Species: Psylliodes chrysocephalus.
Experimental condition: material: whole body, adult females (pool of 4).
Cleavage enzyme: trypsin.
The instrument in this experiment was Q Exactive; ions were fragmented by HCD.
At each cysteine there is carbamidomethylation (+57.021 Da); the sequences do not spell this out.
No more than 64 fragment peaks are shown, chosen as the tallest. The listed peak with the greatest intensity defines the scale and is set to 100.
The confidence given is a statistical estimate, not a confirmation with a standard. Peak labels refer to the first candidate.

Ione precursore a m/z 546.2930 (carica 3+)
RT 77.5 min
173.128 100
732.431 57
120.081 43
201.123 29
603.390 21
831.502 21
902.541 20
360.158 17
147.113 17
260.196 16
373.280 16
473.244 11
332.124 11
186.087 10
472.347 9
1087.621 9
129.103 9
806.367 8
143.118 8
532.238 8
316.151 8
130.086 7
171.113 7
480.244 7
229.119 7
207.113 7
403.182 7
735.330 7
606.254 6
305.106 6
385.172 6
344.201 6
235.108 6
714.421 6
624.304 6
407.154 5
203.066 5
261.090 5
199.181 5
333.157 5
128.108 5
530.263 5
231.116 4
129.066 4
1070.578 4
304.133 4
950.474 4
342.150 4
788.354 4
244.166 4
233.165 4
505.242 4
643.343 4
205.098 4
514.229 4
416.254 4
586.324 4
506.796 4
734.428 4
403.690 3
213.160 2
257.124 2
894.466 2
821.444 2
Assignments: y1 at 147.113, y2 at 260.196, y3 at 373.280, y4 at 472.347, y5 at 603.390, y6 at 732.431, y7 at 831.502, y7^2 at 416.254, y8 at 902.541, y10 at 1087.621, b2 at 201.123, b3 at 316.151, b4 at 403.182, b7 at 735.330, b8 at 806.367, y1-H2O at 129.103, y1-NH3 at 130.086, y6-H2O at 714.421, y9-H2O^2 at 506.796, b4-H2O at 385.172, b5-H2O at 532.238, b8-H2O at 788.354, a2 at 173.128, internal AV-CO at 143.118, internal AV at 171.113, internal GQ at 186.087, internal DS at 203.066, internal FG at 205.098, internal SF-CO at 207.113, internal VL at 213.160, internal ID at 229.119, internal MV at 231.116, internal SF at 235.108, internal GQA at 257.124, internal EM at 261.090, internal FGQ at 333.157, internal VEM-H2O at 342.150, internal MVL at 344.201, internal VEM at 360.158, internal DSFG at 407.154, internal EMVL at 473.244, immonium F at 120.081
ID: SIDSFGQAVEMVLIK, almost certain
Calculated monoisotopic mass: 1635.8542 Da
Error: +1.8 ppm
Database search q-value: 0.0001
Order not fixed by the main ion series: S1-I2, G6-Q7